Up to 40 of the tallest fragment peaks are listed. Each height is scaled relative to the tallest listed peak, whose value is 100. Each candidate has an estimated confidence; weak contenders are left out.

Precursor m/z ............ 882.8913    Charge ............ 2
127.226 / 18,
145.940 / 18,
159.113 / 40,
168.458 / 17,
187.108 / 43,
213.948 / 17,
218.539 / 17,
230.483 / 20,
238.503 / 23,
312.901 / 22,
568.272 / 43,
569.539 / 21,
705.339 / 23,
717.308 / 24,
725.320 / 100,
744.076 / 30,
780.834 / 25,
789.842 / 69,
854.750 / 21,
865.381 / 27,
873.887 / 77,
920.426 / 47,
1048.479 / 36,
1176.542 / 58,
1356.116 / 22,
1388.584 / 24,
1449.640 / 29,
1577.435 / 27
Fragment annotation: 568.27 (y4), 705.34 (y5 +H), 920.43 (y7 +SQ), 1048.48 (y8 +Q), 1176.54 (y9 +Q), 1449.64 (y12 +GSE), 725.32 (y12^2+), 789.84 (y13^2+ +E), 187.11 (b2 +SV), 717.31 (b7), 780.83 (y13-H2O^2+), 159.11 (a2), 873.89 (precursor-H2O^2+)
Proposed peptide: SVEGSEQQSQHTYER 99%
Formula: C71H109N23O30; Calculated mass: 1763.7711 Da; Backbone bonds with an ion: 7 of 14

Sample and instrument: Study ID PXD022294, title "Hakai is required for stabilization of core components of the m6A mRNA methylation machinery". Organism(s): Drosophila melanogaster. Sample details: strain: S2R+; material: cells; genotype: control knockdown (lacZ dsRNA). Digestion was done with trypsin. Instrument = Q Exactive Plus; fragmentation = HCD.